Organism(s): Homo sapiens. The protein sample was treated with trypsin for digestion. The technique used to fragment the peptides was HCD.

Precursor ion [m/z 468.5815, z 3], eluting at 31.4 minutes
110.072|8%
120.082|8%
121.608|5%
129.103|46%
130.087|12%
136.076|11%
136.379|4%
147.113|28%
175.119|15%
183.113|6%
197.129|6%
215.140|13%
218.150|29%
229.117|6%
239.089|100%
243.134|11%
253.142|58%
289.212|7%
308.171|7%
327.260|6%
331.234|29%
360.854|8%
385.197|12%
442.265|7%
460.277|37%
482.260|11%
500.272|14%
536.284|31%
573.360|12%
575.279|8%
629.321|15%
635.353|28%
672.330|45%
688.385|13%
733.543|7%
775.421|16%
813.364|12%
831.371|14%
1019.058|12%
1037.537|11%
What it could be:
#1 KLQ(+0.98)EESDLELAK (99%)
PTMs: deamidation on Q3 | Formula: C60H102N14O24 | Calculated mass: 1402.7191 Da | Share of listed intensity explained: 38% | Bond coverage: 8 of 11 | From protein: Eukaryotic translation initiation factor 3 subunit J (EIF3J, O75822) | Residues: 122-133 | Observed mass: 1402.723 Da | Stretches of unproven order: K1-E4
Fragment annotation:
- 129.103: y1-H2O
- 130.087: y1-NH3
- 147.113: y1
- 218.150: y2
- 331.234: y3
- 442.265: y4-H2O
- 460.277: y4
- 482.260: b4-H2O
- 500.272: b4
- 573.360: y5
- 688.385: y6
- 775.421: y7
- 813.364: b7-H2O
- 831.371: b7